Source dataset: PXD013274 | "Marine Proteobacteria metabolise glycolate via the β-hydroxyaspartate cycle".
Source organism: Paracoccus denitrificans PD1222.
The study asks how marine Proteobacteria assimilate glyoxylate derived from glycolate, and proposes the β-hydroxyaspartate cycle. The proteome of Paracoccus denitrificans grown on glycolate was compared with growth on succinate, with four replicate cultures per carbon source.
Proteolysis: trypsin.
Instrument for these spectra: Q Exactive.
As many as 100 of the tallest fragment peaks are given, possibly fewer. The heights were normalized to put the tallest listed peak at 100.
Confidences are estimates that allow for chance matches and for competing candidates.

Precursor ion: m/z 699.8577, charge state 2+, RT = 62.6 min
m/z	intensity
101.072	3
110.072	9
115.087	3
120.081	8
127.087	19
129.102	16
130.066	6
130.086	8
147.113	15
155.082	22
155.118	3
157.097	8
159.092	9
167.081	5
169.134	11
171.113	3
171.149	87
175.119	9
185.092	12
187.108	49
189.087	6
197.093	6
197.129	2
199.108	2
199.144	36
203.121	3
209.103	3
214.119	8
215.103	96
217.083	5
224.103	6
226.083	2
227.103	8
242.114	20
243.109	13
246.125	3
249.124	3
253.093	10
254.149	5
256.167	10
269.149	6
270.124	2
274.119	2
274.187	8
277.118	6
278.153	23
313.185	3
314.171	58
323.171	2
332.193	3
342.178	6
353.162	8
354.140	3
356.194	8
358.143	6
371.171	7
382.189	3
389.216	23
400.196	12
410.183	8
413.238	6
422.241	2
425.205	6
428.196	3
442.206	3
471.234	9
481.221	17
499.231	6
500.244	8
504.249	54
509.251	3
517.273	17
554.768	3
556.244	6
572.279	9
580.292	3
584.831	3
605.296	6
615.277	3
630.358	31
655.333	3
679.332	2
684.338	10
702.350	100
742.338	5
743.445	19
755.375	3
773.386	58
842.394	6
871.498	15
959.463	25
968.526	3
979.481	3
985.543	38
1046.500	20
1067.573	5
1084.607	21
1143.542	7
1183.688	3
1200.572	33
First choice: VVGPSWAPTPEMK (0.99)
Mods: none | Precursor mass error: -0.3 ppm | Backbone bonds with an ion: 10 of 12 | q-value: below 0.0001 | Source protein: ErfK/YbiS/YcfS/YnhG family protein (Pden_2581, A1B574) | Position in protein: 132-144 | Protein's organism: Paracoccus denitrificans | Residues the ladder does not order: P10-E11
Assignments: 147.113 y1; 278.153 y2; 504.249 y4; 605.296 y5; 702.350 y6; 773.386 y7; 959.463 y8; 1046.500 y9; 1143.542 y10; 572.279 y10(2+); 1200.572 y11; 199.144 b2; 256.167 b3; 129.102 y1-18; 130.086 y1-17; 684.338 y6-18; 755.375 y7-18; 471.234 y8-18(2+); 422.241 b5-18; 171.149 a2; 224.103 int(GPS-18); 242.114 int(GPS); 254.149 int(VGP); 353.162 int(PSW-18); 358.143 int(PEM); 371.171 int(PSW); 425.205 int(PTPE); 428.196 int(GPSW); 442.206 int(PSWA); 556.244 int(PTPEM); 159.092 Imm-W